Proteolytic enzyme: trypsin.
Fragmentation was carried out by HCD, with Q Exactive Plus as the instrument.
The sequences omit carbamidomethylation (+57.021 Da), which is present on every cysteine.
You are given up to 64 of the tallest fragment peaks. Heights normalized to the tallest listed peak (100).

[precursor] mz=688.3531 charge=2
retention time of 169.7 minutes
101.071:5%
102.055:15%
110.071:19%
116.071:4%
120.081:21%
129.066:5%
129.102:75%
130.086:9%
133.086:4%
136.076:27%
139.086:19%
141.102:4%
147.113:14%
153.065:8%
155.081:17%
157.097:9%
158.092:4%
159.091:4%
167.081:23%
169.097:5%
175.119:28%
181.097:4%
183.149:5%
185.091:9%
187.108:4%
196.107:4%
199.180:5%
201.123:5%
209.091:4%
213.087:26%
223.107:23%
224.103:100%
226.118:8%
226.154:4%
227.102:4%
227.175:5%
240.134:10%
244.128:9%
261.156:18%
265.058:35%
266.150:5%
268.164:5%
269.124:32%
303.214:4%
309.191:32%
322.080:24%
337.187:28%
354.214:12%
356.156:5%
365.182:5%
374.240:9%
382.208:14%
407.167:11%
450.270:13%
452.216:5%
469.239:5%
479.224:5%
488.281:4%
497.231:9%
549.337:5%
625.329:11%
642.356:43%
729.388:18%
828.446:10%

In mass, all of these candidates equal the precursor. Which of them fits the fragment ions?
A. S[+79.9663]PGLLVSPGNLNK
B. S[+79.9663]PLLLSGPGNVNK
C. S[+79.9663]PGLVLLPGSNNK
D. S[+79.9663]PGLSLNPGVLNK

Choice A, S[+79.9663]PGLLVSPGNLNK.

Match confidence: confident, 99%
Fragment ions:
| m/z | ion |
|---|---|
| 224.103 | b3-H3PO4 |
| 129.102 | y1-H2O |
| 642.356 | y6 |
| 265.058 | b2 |
| 269.124 | internal PGN |
| 337.187 | b4-H3PO4 |
| 322.080 | b3 |
| 167.081 | b2-H3PO4 |
| 261.156 | y2 |
| 729.388 | y7 |
| 155.081 | internal PG |
| 147.113 | y1 |
| 382.208 | internal PGNL |
| 450.270 | b5-H3PO4 |
| 625.329 | y6-NH3 |
| 185.091 | internal SP |
| 157.097 | internal SP-CO |
| 244.128 | y2-NH3 |
| 130.086 | y1-NH3 |
| 374.240 | y3 |
| 549.337 | b6-H3PO4 |
| 227.175 | internal LL |
| 169.097 | internal VS-H2O |
| 356.156 | internal SPGN |
| 199.180 | internal LL-CO |
| 268.164 | internal PGL |
| 488.281 | y4 |
| 187.108 | internal VS |